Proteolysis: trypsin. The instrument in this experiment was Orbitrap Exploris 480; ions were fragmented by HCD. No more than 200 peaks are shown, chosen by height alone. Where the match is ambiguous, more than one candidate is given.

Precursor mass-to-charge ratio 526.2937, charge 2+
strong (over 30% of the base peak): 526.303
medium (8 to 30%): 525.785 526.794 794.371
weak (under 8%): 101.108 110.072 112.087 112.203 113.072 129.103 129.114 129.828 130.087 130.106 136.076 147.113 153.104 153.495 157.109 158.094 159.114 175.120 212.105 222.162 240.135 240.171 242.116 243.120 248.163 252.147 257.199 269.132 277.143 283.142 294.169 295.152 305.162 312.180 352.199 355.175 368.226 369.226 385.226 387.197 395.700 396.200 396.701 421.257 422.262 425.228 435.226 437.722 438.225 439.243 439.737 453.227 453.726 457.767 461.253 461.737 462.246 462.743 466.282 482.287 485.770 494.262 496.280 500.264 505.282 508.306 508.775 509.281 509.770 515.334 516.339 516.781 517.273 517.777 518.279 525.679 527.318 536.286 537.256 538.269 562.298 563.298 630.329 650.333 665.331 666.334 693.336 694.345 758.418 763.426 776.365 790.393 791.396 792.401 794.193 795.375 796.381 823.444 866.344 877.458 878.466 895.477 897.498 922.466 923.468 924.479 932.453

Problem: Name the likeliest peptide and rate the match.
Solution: {"HRQDLLNR": 0.99}

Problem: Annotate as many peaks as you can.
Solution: 110.072 -> imm(H), 112.087 -> imm(R-NH3), 129.114 -> imm(R), 157.109 -> y1-H2O, 158.094 -> y1-NH3, 175.120 -> y1, 269.132 -> b4 2+, 277.143 -> b2-NH3, 294.169 -> b2, 385.226 -> y3-NH3, 439.243 -> b7 2+, 457.767 -> y7 2+, 515.334 -> y4, 516.339 -> y4 isotope, 517.777 -> precursor-NH3 2+, 518.279 -> precursor-NH3 2+ isotope, 537.256 -> b4, 650.333 -> b5, 758.418 -> y6, 763.426 -> b6, 877.458 -> b7, 878.466 -> b7 isotope, 897.498 -> y7-NH3
Probable co-eluting peptide: GTTPMTTQGR/2 at m/z 525.26, with 461.253 -> y4, 562.298 -> y5, 693.336 -> y6, 790.393 -> y7